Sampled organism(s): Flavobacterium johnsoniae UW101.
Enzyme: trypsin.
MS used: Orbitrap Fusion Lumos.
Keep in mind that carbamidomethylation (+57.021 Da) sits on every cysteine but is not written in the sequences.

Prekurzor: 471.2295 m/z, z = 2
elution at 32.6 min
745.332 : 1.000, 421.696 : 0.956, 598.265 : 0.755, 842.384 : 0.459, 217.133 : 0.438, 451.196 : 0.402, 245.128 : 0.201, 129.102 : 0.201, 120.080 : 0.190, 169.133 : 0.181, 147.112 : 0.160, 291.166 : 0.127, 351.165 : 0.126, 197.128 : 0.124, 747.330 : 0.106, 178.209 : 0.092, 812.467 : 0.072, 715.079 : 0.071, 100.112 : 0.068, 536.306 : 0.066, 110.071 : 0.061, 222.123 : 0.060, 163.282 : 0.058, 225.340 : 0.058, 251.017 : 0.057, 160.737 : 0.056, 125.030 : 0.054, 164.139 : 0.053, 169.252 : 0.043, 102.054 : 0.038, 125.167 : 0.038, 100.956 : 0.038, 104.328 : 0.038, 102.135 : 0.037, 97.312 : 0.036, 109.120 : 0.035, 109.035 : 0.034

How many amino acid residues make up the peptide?
The peptide is 8 residues long.

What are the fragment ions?
147.112 is y1+ | 291.166 is y3+ | 451.196 is y4+ | 598.265 is y5+ | 745.332 is y6+ | 842.384 is y7+ | 421.696 is y7++ | 197.128 is b2+ | 129.102 is y1-H2O+ | 169.133 is a2+ | 217.133 is int. PF-CO | 245.128 is int. PF | 120.080 is imm. F

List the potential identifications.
{"VPFFCGSK": 0.99}

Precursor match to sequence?
Calculated m/z 471.2311 implies an error of -3.4 ppm.

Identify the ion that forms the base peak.
For m/z 745.332, the assignment is y6+: the last 6 residues (FFCGSK), charge 1+.